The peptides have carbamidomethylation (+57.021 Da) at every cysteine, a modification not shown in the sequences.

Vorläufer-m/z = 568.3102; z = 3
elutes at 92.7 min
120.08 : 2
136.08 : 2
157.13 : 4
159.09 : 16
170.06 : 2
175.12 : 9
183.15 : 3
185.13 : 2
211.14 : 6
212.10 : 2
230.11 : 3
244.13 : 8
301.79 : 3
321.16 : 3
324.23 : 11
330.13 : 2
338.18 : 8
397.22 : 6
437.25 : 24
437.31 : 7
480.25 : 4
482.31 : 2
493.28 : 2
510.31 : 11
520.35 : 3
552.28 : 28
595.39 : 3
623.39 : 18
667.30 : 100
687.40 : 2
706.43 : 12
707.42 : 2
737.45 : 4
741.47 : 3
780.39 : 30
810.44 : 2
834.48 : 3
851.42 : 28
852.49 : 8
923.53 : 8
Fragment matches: 175.12 y1, 338.18 y2, 437.25 y3, 552.28 y4, 667.30 y5, 780.39 y6, 851.42 y7, 397.22 b3, 510.31 b4, 623.39 b5, 923.53 b8, 321.16 y2-NH3, 706.43 b6-H2O, 482.31 a4, 595.39 a5, 157.13 int(AI-CO), 183.15 int(PI-CO), 185.13 int(AI), 211.14 int(PI), 212.10 int(TQ-H2O), 230.11 int(TQ), 324.23 int(PII), 330.13 int(DDV), 437.31 int(PIII), 136.08 immonium Y, 159.09 immonium W
Assignment: WPIIITQAIDDVYR
Conf.: 0.99
Mass error: -0.1 ppm | Bond coverage: 10 of 13 | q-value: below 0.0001 | Protein: Sugar phosphate phosphatase (SMACR_08203, A0A8S8ZD29) | Taxon: Sordaria macrospora | Neutral mass: 1701.909 Da | Order not fixed by the main ion series: W1-I3, T6-Q7

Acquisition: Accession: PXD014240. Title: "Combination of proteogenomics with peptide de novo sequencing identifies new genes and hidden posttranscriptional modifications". Origin (species): Sordaria macrospora. The sample: strain: R19027 (wild type); genotype: wild type; genome: PRJNA391581; material: mycelium; time: 7 days; medium: BMM liquid medium; method: trypsin digestion, pH 8. The peptides come from proteins digested with trypsin.